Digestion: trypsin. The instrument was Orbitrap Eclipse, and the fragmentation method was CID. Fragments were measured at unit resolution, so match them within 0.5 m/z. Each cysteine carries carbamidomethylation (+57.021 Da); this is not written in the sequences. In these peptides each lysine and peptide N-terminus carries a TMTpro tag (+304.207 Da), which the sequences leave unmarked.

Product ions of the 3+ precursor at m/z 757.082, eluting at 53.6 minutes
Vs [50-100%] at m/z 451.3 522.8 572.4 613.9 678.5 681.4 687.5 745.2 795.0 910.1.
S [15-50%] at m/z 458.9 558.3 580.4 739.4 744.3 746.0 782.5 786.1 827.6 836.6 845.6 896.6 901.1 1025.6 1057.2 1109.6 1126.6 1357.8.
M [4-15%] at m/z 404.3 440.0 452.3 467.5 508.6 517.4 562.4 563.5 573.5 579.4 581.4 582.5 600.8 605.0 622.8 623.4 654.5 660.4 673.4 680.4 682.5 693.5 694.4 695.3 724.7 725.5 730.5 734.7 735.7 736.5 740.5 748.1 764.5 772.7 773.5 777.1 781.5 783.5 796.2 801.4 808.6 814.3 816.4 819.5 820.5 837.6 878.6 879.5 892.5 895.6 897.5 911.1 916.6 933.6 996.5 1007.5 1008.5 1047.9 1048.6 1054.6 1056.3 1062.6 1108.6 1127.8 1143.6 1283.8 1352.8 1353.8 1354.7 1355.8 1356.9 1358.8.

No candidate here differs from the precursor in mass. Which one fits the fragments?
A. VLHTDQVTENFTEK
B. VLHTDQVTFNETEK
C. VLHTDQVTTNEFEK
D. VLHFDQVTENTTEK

Candidate D. Matching the b and y ions to the spectrum gives 11 for A, 13 for B, 9 for C and 27 for D.

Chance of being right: 99%
Peak assignments: [(404.3, "b1"), (451.3, "y1"), (452.3, "y1+i"), (458.9, "b5²⁺"), (517.4, "b2"), (522.8, "b6²⁺"), (562.4, "y2-H2O"), (572.4, "b7²⁺"), (580.4, "y2"), (581.4, "y2+i"), (622.8, "b8²⁺ or y13³⁺"), (654.5, "b3"), (678.5, "b9-H2O²⁺"), (681.4, "y3"), (682.5, "y3+i"), (687.5, "b9²⁺"), (744.3, "b10²⁺"), (782.5, "y4"), (786.1, "b11-H2O²⁺"), (795.0, "b11²⁺"), (801.4, "b4"), (808.6, "y11²⁺"), (836.6, "b12-H2O²⁺"), (845.6, "b12²⁺"), (896.6, "y5"), (897.5, "y5+i"), (901.1, "b13-H2O²⁺"), (910.1, "b13²⁺"), (916.6, "b5"), (933.6, "y13²⁺"), (1007.5, "y6-H2O"), (1008.5, "y6-NH3"), (1025.6, "y6"), (1109.6, "y7-NH3"), (1126.6, "y7"), (1127.8, "y7+i"), (1143.6, "b7"), (1353.8, "y9"), (1354.7, "y9+i"), (1355.8, "b9-H2O"), (1356.9, "b9-H2O+i")]